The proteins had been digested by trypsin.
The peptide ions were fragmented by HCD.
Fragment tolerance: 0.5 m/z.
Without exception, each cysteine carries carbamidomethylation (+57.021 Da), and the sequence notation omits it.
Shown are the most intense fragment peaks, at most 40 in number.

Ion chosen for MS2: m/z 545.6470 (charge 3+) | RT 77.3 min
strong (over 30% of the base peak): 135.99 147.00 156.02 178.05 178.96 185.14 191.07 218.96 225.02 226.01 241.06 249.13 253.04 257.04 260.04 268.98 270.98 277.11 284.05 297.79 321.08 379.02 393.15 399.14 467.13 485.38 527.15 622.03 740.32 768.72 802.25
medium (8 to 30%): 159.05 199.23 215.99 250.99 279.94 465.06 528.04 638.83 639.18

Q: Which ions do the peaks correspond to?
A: y(1) +H = 156.02, y(2) +P = 253.04, y(9)++ = 527.15, y(14)++ = 768.72, b(4)++ = 199.23, b(7) +ANG = 639.18, b(8) +Y = 802.25, b(14)++ = 740.32, Y immonium = 135.99

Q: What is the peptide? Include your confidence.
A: VPLSANGYLLLIQPH - high, 99%

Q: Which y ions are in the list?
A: y1, y2, y9 and y14.